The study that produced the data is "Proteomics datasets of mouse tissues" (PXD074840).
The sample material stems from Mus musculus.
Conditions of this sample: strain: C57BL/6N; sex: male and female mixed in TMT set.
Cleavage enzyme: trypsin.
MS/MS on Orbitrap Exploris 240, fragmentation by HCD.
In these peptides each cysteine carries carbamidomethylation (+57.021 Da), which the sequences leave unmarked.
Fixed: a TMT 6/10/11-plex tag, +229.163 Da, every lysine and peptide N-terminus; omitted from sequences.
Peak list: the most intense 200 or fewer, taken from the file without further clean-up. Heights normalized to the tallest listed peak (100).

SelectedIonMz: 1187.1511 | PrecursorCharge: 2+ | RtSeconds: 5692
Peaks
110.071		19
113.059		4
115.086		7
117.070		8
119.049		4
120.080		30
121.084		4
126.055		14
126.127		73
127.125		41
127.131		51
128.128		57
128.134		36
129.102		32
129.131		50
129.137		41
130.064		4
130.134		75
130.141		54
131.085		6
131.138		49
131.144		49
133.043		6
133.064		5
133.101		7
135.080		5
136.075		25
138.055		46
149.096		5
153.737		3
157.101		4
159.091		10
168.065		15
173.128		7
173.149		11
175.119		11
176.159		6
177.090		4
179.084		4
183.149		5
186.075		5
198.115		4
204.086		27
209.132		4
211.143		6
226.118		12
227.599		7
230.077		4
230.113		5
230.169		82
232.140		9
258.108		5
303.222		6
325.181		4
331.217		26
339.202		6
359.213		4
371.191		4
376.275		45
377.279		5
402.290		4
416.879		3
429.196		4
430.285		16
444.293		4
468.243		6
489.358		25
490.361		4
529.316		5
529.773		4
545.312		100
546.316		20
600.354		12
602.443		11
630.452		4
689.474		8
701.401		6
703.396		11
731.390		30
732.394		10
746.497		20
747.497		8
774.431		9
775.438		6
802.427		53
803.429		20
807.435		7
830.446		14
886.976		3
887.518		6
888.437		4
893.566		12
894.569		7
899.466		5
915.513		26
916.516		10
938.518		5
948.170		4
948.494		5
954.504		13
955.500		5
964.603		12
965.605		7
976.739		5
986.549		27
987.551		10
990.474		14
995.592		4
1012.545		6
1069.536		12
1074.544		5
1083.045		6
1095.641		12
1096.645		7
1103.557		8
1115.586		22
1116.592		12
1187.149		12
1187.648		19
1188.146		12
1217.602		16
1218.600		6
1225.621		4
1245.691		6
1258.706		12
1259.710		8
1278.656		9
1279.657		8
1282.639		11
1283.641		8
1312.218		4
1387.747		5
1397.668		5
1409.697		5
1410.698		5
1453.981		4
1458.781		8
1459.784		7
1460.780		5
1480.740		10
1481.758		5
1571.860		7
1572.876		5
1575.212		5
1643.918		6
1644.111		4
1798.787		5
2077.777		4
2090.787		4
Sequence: TVDWALAEYMAFGSLLK, 0.99
Molecular formula: C106[13C]8H175N21[15N]2O29S
Calculated mass: 2372.2856 Da
Error: +0.9 ppm
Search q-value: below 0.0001
Measured neutral mass: 2372.288 Da
Order not shown by the fragments: none
Fragment ions: b(3) at 545.312, cleaved tag at 230.169, reporter at 130.134, reporter at 126.127, reporter at 128.128, reporter at 130.141, b(5) at 802.427, reporter at 127.131, reporter at 129.131, reporter at 131.144, reporter at 131.138, y(1) at 376.275, reporter at 127.125, reporter at 129.137, reporter at 128.134, b(4) at 731.390, imm F at 120.080, b(7) at 986.549, b(1) at 331.217, b(6) at 915.513, imm Y at 136.075, y(2) at 489.358, b(8) at 1115.586, y(5) at 746.497, b(3) iso1 at 546.316, b(5) iso1 at 803.429, p(2+) iso1 at 1187.648, b(2) at 430.285, p(2+) at 1187.149, y(8) at 1095.641, y(6) at 893.566, y(7) at 964.603, b(8) iso1 at 1116.592, y(9) at 1258.706, p(2+) iso2 at 1188.146, y(3) at 602.443, a(4) at 703.396, b(4) iso1 at 732.394, b(6) iso1 at 916.516, imm W at 159.091, b(7) iso1 at 987.551, b(11) at 1480.740, a(5) at 774.431, b(9) at 1278.656, y(11) at 1458.781, b(9) iso1 at 1279.657, y(4) at 689.474, y(5) iso1 at 747.497, y(9) iso1 at 1259.710, y(8) iso1 at 1096.645, y(12) at 1571.860, y(7) iso1 at 965.605, y(11) iso1 at 1459.784, y(6) iso1 at 894.569, a(1) at 303.222, a(5) iso1 at 775.438, a(6) at 887.518, y(1) iso1 at 377.279, b(10) at 1409.697, y(10) at 1387.747, b(10) iso1 at 1410.698, y(12) iso1 at 1572.876, y(11) iso2 at 1460.780, a(2) at 402.290, y(2) iso1 at 490.361, imm F iso1 at 121.084